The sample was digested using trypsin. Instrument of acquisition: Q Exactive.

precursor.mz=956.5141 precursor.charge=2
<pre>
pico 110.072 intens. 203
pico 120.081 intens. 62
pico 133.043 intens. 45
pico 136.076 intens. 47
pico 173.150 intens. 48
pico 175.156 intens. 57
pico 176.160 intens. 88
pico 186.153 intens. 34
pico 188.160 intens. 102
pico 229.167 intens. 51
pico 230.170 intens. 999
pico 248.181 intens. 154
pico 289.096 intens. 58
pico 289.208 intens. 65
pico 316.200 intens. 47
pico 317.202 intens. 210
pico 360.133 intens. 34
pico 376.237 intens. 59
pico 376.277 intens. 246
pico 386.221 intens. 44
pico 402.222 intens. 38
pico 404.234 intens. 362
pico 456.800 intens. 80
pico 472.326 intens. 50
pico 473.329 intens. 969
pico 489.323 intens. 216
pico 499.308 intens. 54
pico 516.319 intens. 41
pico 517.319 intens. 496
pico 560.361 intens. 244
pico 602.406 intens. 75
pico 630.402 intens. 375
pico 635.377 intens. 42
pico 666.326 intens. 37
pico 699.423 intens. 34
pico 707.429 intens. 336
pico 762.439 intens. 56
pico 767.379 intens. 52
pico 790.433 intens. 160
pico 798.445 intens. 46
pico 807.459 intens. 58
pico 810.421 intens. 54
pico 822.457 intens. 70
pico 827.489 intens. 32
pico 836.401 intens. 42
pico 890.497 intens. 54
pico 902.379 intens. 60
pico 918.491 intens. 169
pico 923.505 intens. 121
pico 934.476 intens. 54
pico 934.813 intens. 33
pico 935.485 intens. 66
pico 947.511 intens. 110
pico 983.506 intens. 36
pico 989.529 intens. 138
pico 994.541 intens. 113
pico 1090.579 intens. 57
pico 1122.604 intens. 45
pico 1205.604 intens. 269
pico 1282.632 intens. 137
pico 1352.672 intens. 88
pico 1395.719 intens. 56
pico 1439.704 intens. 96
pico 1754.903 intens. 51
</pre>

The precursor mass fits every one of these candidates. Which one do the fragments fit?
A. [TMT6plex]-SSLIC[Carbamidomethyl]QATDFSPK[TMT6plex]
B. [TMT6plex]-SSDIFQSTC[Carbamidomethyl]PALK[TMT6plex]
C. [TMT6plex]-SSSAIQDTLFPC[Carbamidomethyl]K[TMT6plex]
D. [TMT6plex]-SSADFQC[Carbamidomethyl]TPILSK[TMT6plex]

Option A, [TMT6plex]-SSLIC[Carbamidomethyl]QATDFSPK[TMT6plex]. The b and y ions that match come to 21 for A, 3 for B, 5 for C and 3 for D.

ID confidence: very high, 99%
What each peak is:
230.170 tag ion
473.329 y2+
517.319 b3+
630.402 b4+
404.234 b2+
707.429 y4+
1205.604 b9+
376.277 y1+
560.361 y3+
489.323 a3+
317.202 b1+
918.491 b6+
790.433 b5+
989.529 b7+
1282.632 y9+
923.505 y6+
994.541 y7+
947.511 precursor-H2O++
1439.704 b11+
1352.672 b10+
602.406 a4+
822.457 y5+
289.208 a1+
120.081 imm(F)
376.237 a2+
289.096 int(C[Carbamidomethyl]Q)
1090.579 b8+
762.439 a5+
1395.719 y10+
499.308 b3-H2O+
890.497 a6+
133.043 imm(C(cam))
1122.604 y8+
386.221 b2-H2O+
360.133 int(C[Carbamidomethyl]QA)